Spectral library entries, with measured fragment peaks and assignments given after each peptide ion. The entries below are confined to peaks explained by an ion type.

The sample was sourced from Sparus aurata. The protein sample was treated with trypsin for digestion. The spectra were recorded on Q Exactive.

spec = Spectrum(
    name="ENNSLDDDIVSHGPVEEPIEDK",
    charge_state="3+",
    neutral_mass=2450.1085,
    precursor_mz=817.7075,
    mz=[173.13, 183.11, 183.15, 201.12, 202.08, 211.14, 216.10, 225.10, 226.08, 229.09, 229.12, 244.09, 262.14, 316.15, 330.14, 340.12, 340.19, 346.09, 357.17, 373.17, 391.18, 427.16, 445.17, 455.21, 459.17, 601.32, 625.30, 668.82, 712.35, 718.35, 730.36, 774.90, 832.41, 832.91, 859.40, 889.92, 938.43, 938.93, 947.43, 994.97, 1003.98, 1004.48, 1047.49, 1055.52, 1096.01, 1104.51, 1112.54, 1249.60, 1250.60, 1336.64, 1435.70],
    intensity=[16, 10, 19, 23, 17, 27, 16, 24, 61, 11, 12, 66, 46, 12, 11, 28, 15, 27, 14, 29, 32, 42, 13, 22, 32, 94, 27, 22, 13, 20, 18, 13, 11, 14, 15, 31, 10, 18, 85, 11, 46, 68, 31, 32, 15, 19, 100, 18, 20, 38, 24],
    ann=["internal SL-CO", "internal SL-H2O", "internal PI-CO", "internal SL", "internal NS", "internal PI", "a2", "internal SH", "b2-H2O", "internal NN", "internal LD", "b2", "y2", "internal SLD", "a3", "b3-H2O", "internal EPI", "internal DDD", "y6-NH3^2+", "y3-H2O", "y3", "b4-H2O", "b4", "internal PVEE", "internal LDDD", "y5", "y11^2+", "y12^2+", "y6-H2O", "y13^2+", "y6", "y14^2+", "y15^2+", "y15^2+ isotope", "y7", "y16^2+", "y17-H2O^2+", "y17-NH3^2+", "y17^2+", "y18-H2O^2+", "y18^2+", "y18^2+ isotope", "y19^2+", "y9", "y20-NH3^2+", "y20^2+", "y10", "y11", "y11 isotope", "y12", "y13"]
)
Probability correct: 0.99

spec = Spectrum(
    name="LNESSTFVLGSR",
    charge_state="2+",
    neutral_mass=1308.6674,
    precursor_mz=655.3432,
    mz=[102.05, 120.08, 175.12, 200.14, 211.11, 228.13, 313.11, 319.17, 329.18, 331.12, 340.15, 357.17, 427.18, 432.25, 531.32, 632.28, 678.39, 779.44, 866.47, 953.50, 1082.54, 1196.58],
    intensity=[86, 55, 46, 22, 52, 85, 10, 40, 11, 12, 18, 25, 12, 47, 36, 15, 48, 46, 58, 100, 72, 14],
    ann=["immonium E", "immonium F", "y1", "a2", "b2-NH3", "b2", "internal NES-H2O", "y3", "a3", "internal NES", "b3-NH3", "b3", "b4-NH3", "y4", "y5", "b6", "y6", "y7", "y8", "y9", "y10", "y11"]
)
Probability correct: 0.99

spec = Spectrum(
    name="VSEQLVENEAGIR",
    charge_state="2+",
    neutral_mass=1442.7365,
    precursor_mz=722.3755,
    mz=[101.07, 102.05, 159.11, 169.10, 175.12, 187.11, 240.10, 258.11, 298.14, 316.15, 327.13, 341.22, 345.14, 416.26, 444.21, 458.22, 529.29, 545.30, 555.79, 557.29, 659.34, 770.37, 771.37, 788.39, 887.45, 1000.54, 1111.56, 1128.60],
    intensity=[65, 21, 9, 27, 29, 13, 23, 15, 16, 7, 26, 7, 26, 15, 13, 16, 8, 6, 12, 9, 29, 9, 7, 81, 100, 47, 6, 13],
    ann=["immonium Q", "immonium E", "a2", "b2-H2O", "y1", "b2", "internal EAG-H2O", "internal EAG", "b3-H2O", "b3", "internal SEQ-H2O", "internal QLV", "internal SEQ", "y4", "b4", "internal SEQL", "a5", "y5", "y10-H2O^2+", "b5", "y6", "y7-H2O", "y7-NH3", "y7", "y8", "y9", "y10-NH3", "y10"]
)
Probability correct: 0.99